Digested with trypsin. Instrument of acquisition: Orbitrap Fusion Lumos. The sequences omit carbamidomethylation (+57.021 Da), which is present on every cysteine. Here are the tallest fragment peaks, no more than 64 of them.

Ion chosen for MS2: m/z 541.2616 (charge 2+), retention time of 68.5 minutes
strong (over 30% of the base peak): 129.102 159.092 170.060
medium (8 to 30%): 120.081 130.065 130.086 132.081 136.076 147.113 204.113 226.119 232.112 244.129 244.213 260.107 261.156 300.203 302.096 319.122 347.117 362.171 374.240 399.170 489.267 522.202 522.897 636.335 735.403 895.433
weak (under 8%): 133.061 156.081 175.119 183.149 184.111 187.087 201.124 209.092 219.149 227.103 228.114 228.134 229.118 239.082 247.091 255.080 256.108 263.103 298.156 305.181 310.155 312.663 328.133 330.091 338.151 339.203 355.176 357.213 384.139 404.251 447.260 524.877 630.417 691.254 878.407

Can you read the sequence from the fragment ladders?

For precursor m/z 541.2616 and charge 2+: neutral mass 1080.509 Da.

y series | from C-terminus | start H2O + H+ (19.018):
y1 147.113: +128.095 = K
y2 261.156: +114.043 = N
y3 374.240: +113.084 = L/I
y4 489.267: +115.027 = D
y5 636.335: +147.068 = F
y6 735.403: +99.068 = V
y7 895.433: +160.030 = C(+57.02)
Subtract the last y ion from the whole peptide (MH+): 186.08 = W

WCVFDINK is the matched peptide, and its calculated mass is 1080.506 Da. The masses do not tell L from I, so that choice is not read from the ladders.

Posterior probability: 99%
Matched peaks:
120.081,immonium F
129.102,y1-H2O
130.086,y1-NH3
147.113,y1
159.092,immonium W
201.124,DI-CO internal
228.134,IN internal
229.118,DI internal
232.112,CV-CO internal
244.129,y2-NH3
260.107,CV internal
261.156,y2
263.103,FD internal
310.155,y5-NH3++
319.122,a2
347.117,b2
357.213,y3-NH3
362.171,VFD internal
374.240,y3
489.267,y4
522.202,CVFD internal
636.335,y5
735.403,y6
878.407,y7-NH3
895.433,y7